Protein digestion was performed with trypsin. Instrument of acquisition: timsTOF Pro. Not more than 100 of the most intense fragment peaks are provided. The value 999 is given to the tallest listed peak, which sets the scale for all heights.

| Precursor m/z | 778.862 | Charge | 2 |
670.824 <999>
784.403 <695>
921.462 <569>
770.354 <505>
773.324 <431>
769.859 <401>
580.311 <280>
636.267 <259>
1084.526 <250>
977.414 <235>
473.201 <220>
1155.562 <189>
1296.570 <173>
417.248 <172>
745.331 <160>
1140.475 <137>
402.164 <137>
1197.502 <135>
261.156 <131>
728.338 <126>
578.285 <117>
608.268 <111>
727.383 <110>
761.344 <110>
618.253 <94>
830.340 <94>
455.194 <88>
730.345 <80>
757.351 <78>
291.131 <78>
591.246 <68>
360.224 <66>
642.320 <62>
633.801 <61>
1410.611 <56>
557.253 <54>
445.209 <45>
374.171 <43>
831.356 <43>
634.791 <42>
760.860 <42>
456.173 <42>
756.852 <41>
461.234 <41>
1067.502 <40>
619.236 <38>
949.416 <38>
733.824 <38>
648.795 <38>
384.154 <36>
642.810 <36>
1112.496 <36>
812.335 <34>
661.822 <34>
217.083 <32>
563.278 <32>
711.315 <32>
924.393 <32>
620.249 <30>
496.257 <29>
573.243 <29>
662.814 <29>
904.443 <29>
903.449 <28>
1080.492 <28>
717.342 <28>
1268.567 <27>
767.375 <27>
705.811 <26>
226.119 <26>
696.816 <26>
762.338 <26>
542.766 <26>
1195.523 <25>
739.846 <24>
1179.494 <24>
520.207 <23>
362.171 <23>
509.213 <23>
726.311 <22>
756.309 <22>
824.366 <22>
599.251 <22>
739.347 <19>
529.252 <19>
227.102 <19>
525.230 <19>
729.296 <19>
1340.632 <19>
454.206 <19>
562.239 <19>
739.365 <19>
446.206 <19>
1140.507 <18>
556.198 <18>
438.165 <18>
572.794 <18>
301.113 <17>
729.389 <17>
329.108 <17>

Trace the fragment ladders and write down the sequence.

The precursor, m/z 778.862 with charge state 2+, has neutral mass 1555.709 Da.

Beginning at water plus a proton (19.018), read the y ions from the C-terminus:
y2 261.156: +242.138 = a gap that fits E + L/I, or K + N (order open)
y3 360.224: +99.068 = V
y4 417.248: +57.024 = G
y5 580.311: +163.063 = Y
y6 727.383: +147.072 = F
y7 784.403: +57.020 = G
y8 921.462: +137.059 = H
y9 1084.526: +163.064 = Y
y10 1155.562: +71.036 = A
y12 1340.632: +185.070 = a gap that fits A + N, or G + Q (order open)
MH+ - last y ion: 216.08 = a gap that fits D + T, or E + S (order open)

b ions, from the N-terminus, starting at a proton (1.007):
b2 217.083: +216.076 = a gap that fits D + T, or E + S (order open)
b4 402.164: +185.081 = a gap that fits A + N, or G + Q (order open)
b5 473.201: +71.037 = A
b6 636.267: +163.066 = Y
b7 773.324: +137.057 = H
b8 830.340: +57.016 = G
b9 977.414: +147.074 = F
b10 1140.475: +163.061 = Y
b11 1197.502: +57.027 = G
b12 1296.570: +99.068 = V
b13 1410.611: +114.041 = N
From the end of the b ladder to the whole peptide (MH+, less water): 128.10 = K

From these steps alone: [gap 216.076][gap 185.081]AYHGFYGVNK.

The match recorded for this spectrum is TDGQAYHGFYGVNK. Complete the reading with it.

TD accounts for the 216.076 gap (calc. 216.075).
GQ accounts for the 185.081 gap (calc. 185.080).
Its calculated mass is 1555.706 Da, and the precursor gives 1555.709.

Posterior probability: 99%
Identified fragments:
m/z 670.824: y12++
m/z 784.403: y7+
m/z 921.462: y8+
m/z 770.354: parent-NH3++
m/z 773.324: b7+
m/z 769.859: parent-H2O++
m/z 580.311: y5+
m/z 636.267: b6+
m/z 1084.526: y9+
m/z 977.414: b9+
m/z 473.201: b5+
m/z 1155.562: y10+
m/z 1296.570: b12+
m/z 417.248: y4+
m/z 745.331: a7+
m/z 1140.475: b10+
m/z 402.164: b4+
m/z 1197.502: b11+
m/z 261.156: y2+
m/z 728.338: y13++
m/z 578.285: y10++
m/z 608.268: a6+
m/z 727.383: y6+
m/z 618.253: b6-H2O+
m/z 830.340: b8+
m/z 455.194: b5-H2O+
m/z 360.224: y3+
m/z 642.320: y11++
m/z 633.801: y11-NH3++
m/z 1410.611: b13+
m/z 445.209: a5+
m/z 374.171: a4+
m/z 456.173: b5-NH3+
m/z 461.234: y8++
m/z 1067.502: y9-NH3+
m/z 619.236: b6-NH3+
m/z 949.416: a9+
m/z 648.795: b12++
m/z 384.154: b4-H2O+
m/z 812.335: b8-H2O+
m/z 217.083: b2+
m/z 904.443: y8-NH3+
m/z 1268.567: a12+
m/z 767.375: y7-NH3+
m/z 705.811: b13++
m/z 542.766: y9++
m/z 1179.494: b11-H2O+
m/z 599.251: b11++
m/z 1340.632: y12+
m/z 301.113: int DGQ